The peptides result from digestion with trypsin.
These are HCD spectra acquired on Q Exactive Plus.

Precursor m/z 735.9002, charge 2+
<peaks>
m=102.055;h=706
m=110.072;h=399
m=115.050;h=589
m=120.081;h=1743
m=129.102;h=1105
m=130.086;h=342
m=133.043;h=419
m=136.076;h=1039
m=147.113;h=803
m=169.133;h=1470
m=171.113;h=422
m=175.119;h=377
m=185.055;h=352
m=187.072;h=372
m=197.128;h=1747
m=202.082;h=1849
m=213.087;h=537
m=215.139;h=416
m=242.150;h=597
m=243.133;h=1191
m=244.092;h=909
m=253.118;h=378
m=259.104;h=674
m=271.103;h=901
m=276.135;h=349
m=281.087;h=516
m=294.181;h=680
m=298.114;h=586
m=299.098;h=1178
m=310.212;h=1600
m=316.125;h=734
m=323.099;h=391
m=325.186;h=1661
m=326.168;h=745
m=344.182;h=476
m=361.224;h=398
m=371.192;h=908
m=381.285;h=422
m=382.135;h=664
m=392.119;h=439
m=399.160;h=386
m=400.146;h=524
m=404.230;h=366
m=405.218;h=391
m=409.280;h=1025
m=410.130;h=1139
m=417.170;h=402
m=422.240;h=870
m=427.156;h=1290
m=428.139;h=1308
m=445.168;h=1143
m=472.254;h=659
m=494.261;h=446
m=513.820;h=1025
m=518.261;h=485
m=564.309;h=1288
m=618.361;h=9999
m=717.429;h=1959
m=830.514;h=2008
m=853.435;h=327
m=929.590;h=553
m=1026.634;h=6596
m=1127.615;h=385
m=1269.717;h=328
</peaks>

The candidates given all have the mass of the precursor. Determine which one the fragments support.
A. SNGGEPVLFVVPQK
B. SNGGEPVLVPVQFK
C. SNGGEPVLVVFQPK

Option: B; peptide: SNGGEPVLVPVQFK. Matched b and y ions: 11 for A, 15 for B and 13 for C.

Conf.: 0.99
Marked peaks:
618.361 → y5+
1026.634 → y9+
830.514 → y7+
717.429 → y6+
202.082 → b2+
197.128 → internal-PV
120.081 → immonium F
325.186 → internal-PVQ
310.212 → internal-PVL
169.133 → internal-PV-CO
428.139 → b5-NH3+
427.156 → b5-H2O+
299.098 → b4-NH3+
445.168 → b5+
129.102 → y1-H2O+
513.820 → y9++
409.280 → internal-PVLV
244.092 → internal-GGE
422.240 → y3+
147.113 → y1+
326.168 → internal-EPV
316.125 → b4+
102.055 → immonium E
294.181 → y2+
259.104 → b3+
472.254 → internal-PVQF
115.050 → internal-GG
298.114 → b4-H2O+
929.590 → y8+
417.170 → a5+
405.218 → y3-NH3+
187.072 → internal-GE
404.230 → y3-H2O+
185.055 → b2-NH3+
276.135 → internal-QF
130.086 → y1-NH3+
1269.717 → y12+
853.435 → b9+